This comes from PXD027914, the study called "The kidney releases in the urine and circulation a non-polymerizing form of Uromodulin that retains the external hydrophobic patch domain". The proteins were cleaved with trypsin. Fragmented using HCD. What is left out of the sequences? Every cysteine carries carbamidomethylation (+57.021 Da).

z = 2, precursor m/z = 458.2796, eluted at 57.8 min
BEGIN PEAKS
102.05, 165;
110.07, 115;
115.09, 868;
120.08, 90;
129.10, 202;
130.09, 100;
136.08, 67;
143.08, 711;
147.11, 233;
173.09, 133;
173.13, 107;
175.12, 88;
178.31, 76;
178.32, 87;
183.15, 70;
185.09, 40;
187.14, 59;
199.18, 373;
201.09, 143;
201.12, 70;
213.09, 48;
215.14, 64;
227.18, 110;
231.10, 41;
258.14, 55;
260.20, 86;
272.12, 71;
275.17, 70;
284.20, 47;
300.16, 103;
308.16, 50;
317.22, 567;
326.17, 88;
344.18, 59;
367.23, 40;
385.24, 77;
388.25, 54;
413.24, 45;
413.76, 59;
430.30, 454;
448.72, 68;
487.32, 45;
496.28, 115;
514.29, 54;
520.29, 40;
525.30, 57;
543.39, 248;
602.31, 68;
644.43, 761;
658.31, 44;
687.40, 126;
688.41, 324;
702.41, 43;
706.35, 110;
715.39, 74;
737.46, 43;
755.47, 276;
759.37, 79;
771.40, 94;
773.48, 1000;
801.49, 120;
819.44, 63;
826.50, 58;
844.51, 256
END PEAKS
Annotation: {"102.05": "immonium E", "115.09": "a_2", "129.10": "y_1-H2O", "130.09": "y_1-NH3", "143.08": "b_2", "147.11": "y_1", "173.09": "int. AE-CO", "187.14": "int. TL-CO", "199.18": "int. LL-CO", "201.09": "int. AE", "213.09": "int. ET-H2O", "215.14": "int. TL", "227.18": "int. LL", "231.10": "int. ET", "260.20": "y_2", "272.12": "b_3", "284.20": "int. LLG", "317.22": "y_3", "326.17": "int. ETL-H2O", "344.18": "int. ETL", "385.24": "int. TLLG", "413.76": "y_8-H2O++", "430.30": "y_4", "543.39": "y_5", "644.43": "y_6", "755.47": "y_7-H2O", "773.48": "y_7", "826.50": "y_8-H2O", "844.51": "y_8"}
ID: AAETLLGLK
Match confidence: confident, 99%
Monoisotopic mass: 914.5437 Da
Intensity explained: 72%
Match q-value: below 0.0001
Precursor neutral mass: 914.545 Da
Residues the ladder does not order: none